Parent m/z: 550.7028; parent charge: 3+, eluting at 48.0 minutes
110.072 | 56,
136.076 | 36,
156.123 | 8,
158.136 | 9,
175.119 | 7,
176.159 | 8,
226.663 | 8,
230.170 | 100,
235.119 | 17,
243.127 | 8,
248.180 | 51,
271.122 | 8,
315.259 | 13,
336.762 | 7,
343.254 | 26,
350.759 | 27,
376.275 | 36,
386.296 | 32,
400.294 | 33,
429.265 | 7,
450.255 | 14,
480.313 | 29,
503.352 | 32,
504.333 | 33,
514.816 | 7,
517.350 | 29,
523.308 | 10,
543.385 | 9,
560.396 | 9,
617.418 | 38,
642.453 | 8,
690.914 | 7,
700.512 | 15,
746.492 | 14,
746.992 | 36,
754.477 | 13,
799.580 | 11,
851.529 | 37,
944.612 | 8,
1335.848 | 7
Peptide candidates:
1. (+229.16)-LK(+229.16)VPHLQK(+229.16)	99%
PTMs: a TMT 6/10/11-plex tag on the N-terminus, a TMT 6/10/11-plex tag on K2 and a TMT 6/10/11-plex tag on K8
Mass error: -5.8 ppm
Cleavages seen: 7 of 7
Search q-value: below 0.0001
Species: Equus caballus
Measured neutral mass: 1649.087 Da
Order not shown by the fragments: none
Ion assignments:
110.072 | 56 [imm H],
136.076 | 36 [?],
156.123 | 8 [?],
158.136 | 9 [?],
175.119 | 7 [?],
176.159 | 8 [?],
226.663 | 8 [?],
230.170 | 100 [tag ion],
235.119 | 17 [internal-PH],
243.127 | 8 [?],
248.180 | 51 [?],
271.122 | 8 [?],
315.259 | 13 [a1],
336.762 | 7 [?],
343.254 | 26 [b1],
350.759 | 27 [b2++],
376.275 | 36 [y1],
386.296 | 32 [?],
400.294 | 33 [b3++],
429.265 | 7 [?],
450.255 | 14 [?],
480.313 | 29 [?],
503.352 | 32 [?],
504.333 | 33 [y2],
514.816 | 7 [?],
517.350 | 29 [b5++],
523.308 | 10 [?],
543.385 | 9 [?],
560.396 | 9 [?],
617.418 | 38 [y3],
642.453 | 8 [?],
690.914 | 7 [?],
700.512 | 15 [b2],
746.492 | 14 [?],
746.992 | 36 [?],
754.477 | 13 [y4],
799.580 | 11 [b3],
851.529 | 37 [y5],
944.612 | 8 [?],
1335.848 | 7 [?]

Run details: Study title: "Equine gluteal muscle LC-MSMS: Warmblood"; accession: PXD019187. organism=Equus caballus. Conditions of this sample: strain: Warmblood; material: gluteus medius muscle; mixed groups: myofibrillar myopathy and control horses in one TMT10 set; extract: RIPA buffer protein extract, tryptic peptides. The proteins had been digested by trypsin. For these measurements the instrument was Q Exactive HF.